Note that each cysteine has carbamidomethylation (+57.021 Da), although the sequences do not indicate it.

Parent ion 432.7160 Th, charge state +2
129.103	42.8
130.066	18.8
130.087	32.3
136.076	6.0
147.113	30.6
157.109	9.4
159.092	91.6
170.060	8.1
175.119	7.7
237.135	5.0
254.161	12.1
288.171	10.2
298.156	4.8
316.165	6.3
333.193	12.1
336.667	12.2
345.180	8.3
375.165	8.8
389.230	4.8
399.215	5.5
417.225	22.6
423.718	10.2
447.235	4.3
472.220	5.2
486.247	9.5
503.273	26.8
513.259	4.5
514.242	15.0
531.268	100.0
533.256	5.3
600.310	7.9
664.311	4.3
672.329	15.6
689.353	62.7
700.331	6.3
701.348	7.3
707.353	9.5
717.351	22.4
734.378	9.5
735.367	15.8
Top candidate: VTGDGLM[+15.9949]R, good
PTMs: oxidation on M7 | Monoisotopic mass: 863.4171 Da | Mass error: +0.4 ppm | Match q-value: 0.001 | Order not shown by the fragments: V1-T2, G3-M7
Ions assigned: y_1 175.119, y_6 664.311, y_1-H2O 157.109, y_3-H2O 417.225, y_6-CH4SO 600.310, p-H2O++ 423.718

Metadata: Sample: Moorella thermoacetica ATCC 39073. Experimental condition: strain: ATCC 39073. Proteins were digested with trypsin. Instrument = Orbitrap Fusion Lumos; fragmentation = HCD.